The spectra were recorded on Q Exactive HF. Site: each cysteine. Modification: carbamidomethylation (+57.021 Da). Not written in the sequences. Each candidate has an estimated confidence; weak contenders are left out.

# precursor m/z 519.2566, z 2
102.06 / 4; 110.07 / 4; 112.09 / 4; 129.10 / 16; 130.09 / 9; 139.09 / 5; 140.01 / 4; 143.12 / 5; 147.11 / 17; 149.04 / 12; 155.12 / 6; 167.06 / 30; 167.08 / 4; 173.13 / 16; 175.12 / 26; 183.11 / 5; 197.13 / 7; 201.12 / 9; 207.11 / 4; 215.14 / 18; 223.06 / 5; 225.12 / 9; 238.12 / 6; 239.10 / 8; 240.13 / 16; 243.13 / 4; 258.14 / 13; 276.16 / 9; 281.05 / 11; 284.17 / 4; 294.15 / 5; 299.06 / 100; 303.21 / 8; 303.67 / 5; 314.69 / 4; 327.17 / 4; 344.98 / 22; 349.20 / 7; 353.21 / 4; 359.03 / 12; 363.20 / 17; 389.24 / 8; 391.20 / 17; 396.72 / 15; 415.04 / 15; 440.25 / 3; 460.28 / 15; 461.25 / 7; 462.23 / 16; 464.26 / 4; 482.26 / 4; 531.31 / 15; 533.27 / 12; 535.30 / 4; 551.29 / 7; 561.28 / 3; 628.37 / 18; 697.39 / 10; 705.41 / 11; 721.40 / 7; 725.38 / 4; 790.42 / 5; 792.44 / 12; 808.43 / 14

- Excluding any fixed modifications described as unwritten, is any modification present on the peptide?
  Yes, the peptide has phosphorylation on S3.

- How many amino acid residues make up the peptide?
  Its length is 8 residues.

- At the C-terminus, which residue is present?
  That is arginine (R).

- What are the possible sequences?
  {"ELS[+79.9663]PIDKR": "very high"}

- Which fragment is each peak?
  y_1	175.12
y_2	303.21
y_4	531.31
y_5	628.37
y_5 2+	314.69
b_2	243.13
y_6-H3PO4	697.39
y_6-H3PO4 2+	349.20
b_2-H2O	225.12
a_1	102.06
a_2	215.14
imm(R-NH3)	112.09